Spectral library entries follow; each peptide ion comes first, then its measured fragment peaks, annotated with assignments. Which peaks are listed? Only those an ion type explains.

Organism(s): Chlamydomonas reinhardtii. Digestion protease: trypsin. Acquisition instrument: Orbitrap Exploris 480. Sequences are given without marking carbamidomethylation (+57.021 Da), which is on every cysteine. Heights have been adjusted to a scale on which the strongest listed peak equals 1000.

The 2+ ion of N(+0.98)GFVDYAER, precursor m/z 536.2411
1) MZ=158.093|INT=21 = y1-NH3+
2) MZ=173.056|INT=61 = b2+
3) MZ=175.120|INT=122 = y1+
4) MZ=177.103|INT=34 = internal GF-CO
5) MZ=205.097|INT=23 = internal GF
6) MZ=219.150|INT=108 = internal FV-CO
7) MZ=247.144|INT=35 = internal FV
8) MZ=292.130|INT=124 = a3+
9) MZ=304.163|INT=33 = y2+
10) MZ=320.125|INT=199 = b3+
11) MZ=358.174|INT=20 = y3-NH3+
12) MZ=362.171|INT=16 = internal FVD
13) MZ=375.199|INT=80 = y3+
14) MZ=391.198|INT=57 = a4+
15) MZ=419.193|INT=28 = b4+
16) MZ=450.217|INT=15 = y7++
17) MZ=538.262|INT=365 = y4+
18) MZ=636.264|INT=22 = y5-NH3+
19) MZ=653.290|INT=1000 = y5+
20) MZ=752.359|INT=661 = y6+
21) MZ=899.426|INT=81 = y7+
22) MZ=956.450|INT=48 = y8+
Estimated probability: 0.99